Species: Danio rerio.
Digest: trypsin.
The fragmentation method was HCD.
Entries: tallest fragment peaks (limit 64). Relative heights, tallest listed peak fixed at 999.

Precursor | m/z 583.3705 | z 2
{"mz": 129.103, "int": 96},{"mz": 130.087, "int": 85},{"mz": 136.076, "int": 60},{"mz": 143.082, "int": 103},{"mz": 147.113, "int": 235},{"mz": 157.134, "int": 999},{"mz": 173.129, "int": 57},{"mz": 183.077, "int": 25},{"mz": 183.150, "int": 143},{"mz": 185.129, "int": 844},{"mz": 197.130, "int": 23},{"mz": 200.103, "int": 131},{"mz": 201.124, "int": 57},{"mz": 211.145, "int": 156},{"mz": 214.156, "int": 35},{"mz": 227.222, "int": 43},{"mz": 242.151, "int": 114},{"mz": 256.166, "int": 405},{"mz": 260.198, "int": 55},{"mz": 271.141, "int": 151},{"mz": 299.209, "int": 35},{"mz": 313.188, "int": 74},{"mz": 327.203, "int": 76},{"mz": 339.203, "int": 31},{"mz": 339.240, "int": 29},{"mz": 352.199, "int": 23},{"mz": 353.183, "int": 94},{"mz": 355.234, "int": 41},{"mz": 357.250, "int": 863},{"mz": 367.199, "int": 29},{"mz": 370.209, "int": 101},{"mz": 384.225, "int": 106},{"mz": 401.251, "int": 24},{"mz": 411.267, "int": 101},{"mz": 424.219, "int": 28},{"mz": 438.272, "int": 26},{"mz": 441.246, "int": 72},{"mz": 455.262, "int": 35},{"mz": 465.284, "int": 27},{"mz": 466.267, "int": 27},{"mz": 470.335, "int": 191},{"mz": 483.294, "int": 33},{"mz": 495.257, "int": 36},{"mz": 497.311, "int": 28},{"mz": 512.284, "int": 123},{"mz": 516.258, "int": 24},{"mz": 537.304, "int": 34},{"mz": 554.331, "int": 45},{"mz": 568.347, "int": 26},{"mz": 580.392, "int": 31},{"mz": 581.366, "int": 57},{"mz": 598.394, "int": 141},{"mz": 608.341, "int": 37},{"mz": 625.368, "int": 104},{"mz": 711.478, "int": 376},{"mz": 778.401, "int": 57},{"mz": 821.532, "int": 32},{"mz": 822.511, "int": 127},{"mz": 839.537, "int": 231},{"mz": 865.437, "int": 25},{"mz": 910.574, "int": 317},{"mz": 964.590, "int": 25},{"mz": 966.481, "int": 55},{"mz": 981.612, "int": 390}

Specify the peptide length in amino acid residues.
Its length is 11 residues.

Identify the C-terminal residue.
Residue: lysine (K).

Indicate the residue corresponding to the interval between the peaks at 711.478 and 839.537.
Peak-to-peak difference 128.059; matches glutamine (Q), residue mass 128.059.

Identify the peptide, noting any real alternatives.
ALAAQLQIPIK
Match confidence: firm
Close rivals: nothing close

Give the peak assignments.
147.113 = y1 +K | 260.198 = y2 +I | 357.250 = y3 +P | 470.335 = y4 +I | 598.394 = y5 +Q | 711.478 = y6 +L | 839.537 = y7 +Q | 910.574 = y8 +A | 981.612 = y9 +A | 185.129 = b2 +AL | 256.166 = b3 +A | 327.203 = b4 +A | 455.262 = b5 +Q | 568.347 = b6 +L | 129.103 = y1-H2O | 130.087 = y1-NH3 | 339.240 = y3-H2O | 581.366 = y5-NH3 | 822.511 = y7-NH3 | 964.590 = y9-NH3 | 157.134 = a2 | 299.209 = a4 | 143.082 = internal AA | 183.150 = internal IP-CO | 200.103 = internal AQ | 211.145 = internal IP | 214.156 = internal QL-CO | 242.151 = internal QL | 271.141 = internal AAQ | 313.188 = internal AQL | 339.203 = internal QIP | 355.234 = internal LQI | 370.209 = internal QLQ | 384.225 = internal LAAQ | 441.246 = internal AQLQ | 483.294 = internal QLQI

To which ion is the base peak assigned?
The peak at m/z 157.134 is assigned to a2, which represents the first 2 residues (AL), charge 1+, minus CO.

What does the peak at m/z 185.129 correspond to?
The annotation at m/z 185.129 is b2, which stands for the first 2 residues (AL), charge 1+.

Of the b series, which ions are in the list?
b2, b3, b4, b5 and b6.